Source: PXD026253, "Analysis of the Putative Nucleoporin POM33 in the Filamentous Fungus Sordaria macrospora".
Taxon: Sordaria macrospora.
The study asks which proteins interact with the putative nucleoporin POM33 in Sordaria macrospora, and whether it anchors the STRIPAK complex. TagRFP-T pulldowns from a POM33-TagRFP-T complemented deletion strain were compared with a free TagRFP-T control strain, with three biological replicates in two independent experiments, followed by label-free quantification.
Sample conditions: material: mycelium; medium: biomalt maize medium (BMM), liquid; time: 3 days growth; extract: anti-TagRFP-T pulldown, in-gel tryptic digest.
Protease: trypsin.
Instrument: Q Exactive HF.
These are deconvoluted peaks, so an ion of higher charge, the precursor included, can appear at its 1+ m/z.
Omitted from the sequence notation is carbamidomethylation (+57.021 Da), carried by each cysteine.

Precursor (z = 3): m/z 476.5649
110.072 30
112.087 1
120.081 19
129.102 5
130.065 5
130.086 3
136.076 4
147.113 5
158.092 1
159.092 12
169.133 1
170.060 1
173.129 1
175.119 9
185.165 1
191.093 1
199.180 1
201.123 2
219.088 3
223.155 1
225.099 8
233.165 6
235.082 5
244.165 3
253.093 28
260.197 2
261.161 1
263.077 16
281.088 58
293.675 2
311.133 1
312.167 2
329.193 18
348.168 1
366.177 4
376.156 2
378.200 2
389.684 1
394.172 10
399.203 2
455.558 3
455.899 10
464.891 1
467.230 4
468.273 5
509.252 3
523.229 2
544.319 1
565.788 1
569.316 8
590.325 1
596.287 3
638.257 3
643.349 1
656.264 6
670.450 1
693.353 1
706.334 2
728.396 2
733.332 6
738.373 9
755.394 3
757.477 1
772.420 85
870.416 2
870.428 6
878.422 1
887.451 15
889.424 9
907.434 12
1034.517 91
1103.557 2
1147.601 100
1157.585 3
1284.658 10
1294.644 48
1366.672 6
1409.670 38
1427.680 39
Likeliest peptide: [Formyl]-DHLFDWTRPGR, highly likely, 85%
Chemical formula: C64H90N20O18
Cleavages seen: 8 of 10
From protein: Linoleate diol synthase (SMACR_09193, A0A8S9A3N1)
Observed mass: 1426.673 Da
Residues the ladder does not order: T7-R8, P9-G10
Explained peaks: immonium H 110.072, immonium R-NH3 112.087, immonium F 120.081, y1-NH3 158.092, immonium W 159.092, y1 175.119, LF-CO internal 233.165, a2 253.093, LF internal 261.161, b2-H2O 263.077, b2 281.088, y5 2+ 293.675, y3-NH3 312.167, y3 329.193, a3 366.177, y6-NH3 2+ 378.200, b3 394.172, y8-NH3 2+ 509.252, b4-H2O 523.229, y9-NH3 2+ 565.788, y5-NH3 569.316, b5-H2O 638.257, b5 656.264, y6-NH3 755.394, y6 772.420, y7-NH3 870.416, y7 887.451, y8 1034.517, y9 1147.601, y10 1284.658, prec 1427.680